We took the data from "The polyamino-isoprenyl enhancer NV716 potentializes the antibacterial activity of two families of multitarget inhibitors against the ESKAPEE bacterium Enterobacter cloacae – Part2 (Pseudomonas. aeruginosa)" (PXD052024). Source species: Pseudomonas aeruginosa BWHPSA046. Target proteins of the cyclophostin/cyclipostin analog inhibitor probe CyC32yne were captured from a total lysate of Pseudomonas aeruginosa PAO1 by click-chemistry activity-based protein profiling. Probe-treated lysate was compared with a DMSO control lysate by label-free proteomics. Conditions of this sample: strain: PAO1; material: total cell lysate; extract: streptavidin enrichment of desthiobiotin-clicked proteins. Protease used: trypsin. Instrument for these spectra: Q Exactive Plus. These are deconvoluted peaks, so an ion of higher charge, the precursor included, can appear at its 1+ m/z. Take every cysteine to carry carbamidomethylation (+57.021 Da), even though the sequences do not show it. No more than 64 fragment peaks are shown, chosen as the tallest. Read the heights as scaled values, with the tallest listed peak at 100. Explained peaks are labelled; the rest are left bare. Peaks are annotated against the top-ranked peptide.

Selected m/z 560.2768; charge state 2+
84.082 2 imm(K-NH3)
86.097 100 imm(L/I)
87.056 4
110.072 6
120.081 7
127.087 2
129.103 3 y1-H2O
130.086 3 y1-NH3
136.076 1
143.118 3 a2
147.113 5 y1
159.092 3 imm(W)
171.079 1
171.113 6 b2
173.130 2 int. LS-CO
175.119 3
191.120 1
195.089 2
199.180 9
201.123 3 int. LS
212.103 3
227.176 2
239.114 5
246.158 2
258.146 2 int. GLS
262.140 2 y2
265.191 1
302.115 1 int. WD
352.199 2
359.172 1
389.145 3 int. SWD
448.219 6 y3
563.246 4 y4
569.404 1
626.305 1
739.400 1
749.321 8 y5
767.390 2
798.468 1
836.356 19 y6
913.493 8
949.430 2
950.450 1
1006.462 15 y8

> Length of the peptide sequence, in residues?
It has 9 residues.

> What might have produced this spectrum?
LGLSWDWDK
Chance of being right: 99%
Alternative assignments: none

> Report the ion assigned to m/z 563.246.
The annotation at m/z 563.246 is y4, which stands for the last 4 residues (DWDK), charge 1+.

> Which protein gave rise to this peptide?
Lipid A deacylase PagL (pagL, Q9HVD1), residues 42 to 50.